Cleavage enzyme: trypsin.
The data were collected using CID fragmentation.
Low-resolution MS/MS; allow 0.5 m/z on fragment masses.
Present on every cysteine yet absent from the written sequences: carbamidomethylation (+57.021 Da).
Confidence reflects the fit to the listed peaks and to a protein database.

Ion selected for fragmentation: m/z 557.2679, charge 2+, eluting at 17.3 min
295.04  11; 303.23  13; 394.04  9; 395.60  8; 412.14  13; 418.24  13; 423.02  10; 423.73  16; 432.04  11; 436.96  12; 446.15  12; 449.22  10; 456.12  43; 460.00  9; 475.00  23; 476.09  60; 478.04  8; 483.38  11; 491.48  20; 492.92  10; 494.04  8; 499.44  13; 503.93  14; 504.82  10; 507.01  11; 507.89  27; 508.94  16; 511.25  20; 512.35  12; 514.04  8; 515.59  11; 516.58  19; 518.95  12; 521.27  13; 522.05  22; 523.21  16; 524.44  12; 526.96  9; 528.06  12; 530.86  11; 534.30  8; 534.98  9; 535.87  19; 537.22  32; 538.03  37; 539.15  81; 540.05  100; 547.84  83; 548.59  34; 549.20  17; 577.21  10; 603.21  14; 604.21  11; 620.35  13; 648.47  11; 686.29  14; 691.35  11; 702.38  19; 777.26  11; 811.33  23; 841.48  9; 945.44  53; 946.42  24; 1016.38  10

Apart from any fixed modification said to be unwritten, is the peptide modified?
Negative.

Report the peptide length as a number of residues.
Residue count: 12.

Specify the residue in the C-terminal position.
R, arginine.

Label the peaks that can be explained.
y3	303.23
y4	418.24
y6	603.21
y7	702.38
y10	945.44
y11	1016.38
b5	412.14
b6	511.25
b9	811.33
precursor-H2O²⁺	547.84
y10 isotope	946.42

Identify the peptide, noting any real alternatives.
PAGGEVNADAGR - high, 99%

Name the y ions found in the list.
y3, y4, y6, y7, y10 and y11.

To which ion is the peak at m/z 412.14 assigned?
m/z 412.14 is identified as b5, representing the first 5 residues (PAGGE), charge 1+.

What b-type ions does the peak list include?
b5, b6 and b9.

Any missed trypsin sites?
No missed sites.